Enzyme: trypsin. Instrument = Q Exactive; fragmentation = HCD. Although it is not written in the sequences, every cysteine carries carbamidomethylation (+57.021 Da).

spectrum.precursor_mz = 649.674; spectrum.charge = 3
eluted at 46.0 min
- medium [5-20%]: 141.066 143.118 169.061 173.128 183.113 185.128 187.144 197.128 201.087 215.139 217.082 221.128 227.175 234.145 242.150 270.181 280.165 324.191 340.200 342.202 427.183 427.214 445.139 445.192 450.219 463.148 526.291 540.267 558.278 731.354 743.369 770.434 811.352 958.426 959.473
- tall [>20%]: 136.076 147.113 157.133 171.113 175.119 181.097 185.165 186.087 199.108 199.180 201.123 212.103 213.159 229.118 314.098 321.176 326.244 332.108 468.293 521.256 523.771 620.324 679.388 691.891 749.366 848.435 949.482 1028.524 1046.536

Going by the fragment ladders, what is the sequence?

With a charge of 3+, the precursor at m/z 649.674 amounts to 1946.000 Da as a neutral molecule.

y series, C-terminal residue first, counted from water plus a proton (19.018):
y1 147.113: +128.095 = K
y2 234.145: +87.032 = S
y3 321.176: +87.031 = S
y4 450.219: +129.043 = E
y5 521.256: +71.037 = A
y6 620.324: +99.068 = V
y7 749.366: +129.042 = E
y8 848.435: +99.069 = V
y9 949.482: +101.047 = T
y10 1046.536: +97.054 = P
Delta mass, final y ion to intact peptide (MH+): 900.47 = a stretch of undetermined residues

b ions: N-terminus first, starting mass one proton (1.007):
b2 213.159: +212.152 = a gap that may be L/I + V (this step gives no order)
b3 326.244: +113.085 = L/I
b 770.434: +444.190 = a stretch of undetermined residues

Joining the ladders at b 770.434 and y 1046.536: 131.04 = M

These steps get as far as [212.152]L[444.190]MPTVEVAESSK, leaving the gaps open. I and L are not distinguished.

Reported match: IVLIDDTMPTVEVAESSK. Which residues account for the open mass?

212.152 Da is IV, whose residues add up to 212.152.
444.190 Da is IDDT, whose residues add up to 444.186.
The peptide's calculated mass is 1945.992 Da.

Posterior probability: 99%
Fragment matches:
- int. VA-CO, 143.118
- y1, 147.113
- int. VA, 171.113
- int. TV-CO, 173.128
- int. PT-H2O, 181.097
- int. TV-H2O, 183.113
- a2, 185.165
- int. PT, 199.108
- int. LI-CO, 199.180
- int. AE, 201.087
- int. TV, 201.123
- b2, 213.159
- int. DT, 217.082
- int. LI, 227.175
- int. ID, 229.118
- y2, 234.145
- int. DDT-H2O, 314.098
- y3, 321.176
- b3, 326.244
- int. DDT, 332.108
- int. LID, 342.202
- int. IDDT, 445.192
- y4, 450.219
- int. DDTM, 463.148
- y5, 521.256
- y10++, 523.771
- int. PTVEV, 526.291
- y6, 620.324
- y7-H2O, 731.354
- y7, 749.366
- b7, 770.434
- y8, 848.435
- y9, 949.482
- y10-H2O, 1028.524
- y10, 1046.536